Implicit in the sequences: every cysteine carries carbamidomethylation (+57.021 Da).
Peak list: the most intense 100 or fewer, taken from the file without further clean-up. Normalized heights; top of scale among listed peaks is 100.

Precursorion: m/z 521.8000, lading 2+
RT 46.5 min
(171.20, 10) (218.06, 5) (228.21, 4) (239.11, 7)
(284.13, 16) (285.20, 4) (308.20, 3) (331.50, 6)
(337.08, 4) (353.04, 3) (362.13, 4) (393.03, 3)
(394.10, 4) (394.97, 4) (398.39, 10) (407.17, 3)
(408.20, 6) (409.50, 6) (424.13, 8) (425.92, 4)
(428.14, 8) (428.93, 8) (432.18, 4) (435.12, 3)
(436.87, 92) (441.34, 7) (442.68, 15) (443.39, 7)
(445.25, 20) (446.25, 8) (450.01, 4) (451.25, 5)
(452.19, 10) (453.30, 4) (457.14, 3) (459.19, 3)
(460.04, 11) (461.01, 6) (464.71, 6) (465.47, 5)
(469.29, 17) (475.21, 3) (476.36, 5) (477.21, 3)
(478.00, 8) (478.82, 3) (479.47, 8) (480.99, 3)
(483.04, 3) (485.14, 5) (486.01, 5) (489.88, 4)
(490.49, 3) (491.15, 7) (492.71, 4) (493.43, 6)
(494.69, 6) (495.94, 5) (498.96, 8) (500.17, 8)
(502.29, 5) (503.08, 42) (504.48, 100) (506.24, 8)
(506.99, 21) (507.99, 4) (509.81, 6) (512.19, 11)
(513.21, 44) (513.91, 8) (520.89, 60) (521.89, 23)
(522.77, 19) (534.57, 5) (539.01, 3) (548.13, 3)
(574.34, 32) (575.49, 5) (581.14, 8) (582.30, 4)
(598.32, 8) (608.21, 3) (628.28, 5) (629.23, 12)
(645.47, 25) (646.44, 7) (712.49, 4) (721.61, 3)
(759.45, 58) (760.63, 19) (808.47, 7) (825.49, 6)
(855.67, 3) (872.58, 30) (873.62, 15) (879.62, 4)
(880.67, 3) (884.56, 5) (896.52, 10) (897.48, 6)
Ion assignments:
- y4, 445.25
- y5, 574.34
- y6, 645.47
- y7, 759.45
- y8, 872.58
- y8(2+), 436.87
- b2, 171.20
- b3, 284.13
- b4, 398.39
- b5, 469.29
- b6, 598.32
- b7, 712.49
- b8, 825.49
- b9, 896.52
- b5-NH3, 452.19
- b8-NH3, 808.47
- prec-H2O(2+), 513.21
- b5-NH3 13C, 453.30
- y5 13C, 575.49
- y6 13C, 646.44
- y7 13C, 760.63
- y8 13C, 873.62
- b9 13C, 897.48
Ranked matches: {"GILNAENLAK": "firm"}
Modified residues: none
Formula: C45H79N13O15
Precursor mass error: +3.4 ppm
Backbone bonds with an ion: 8 of 9
Order not fixed by the main ion series: G1-I2

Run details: Protease for the digest: trypsin. MS/MS acquired on LTQ Orbitrap Elite. Fragment tolerance: 0.5 m/z.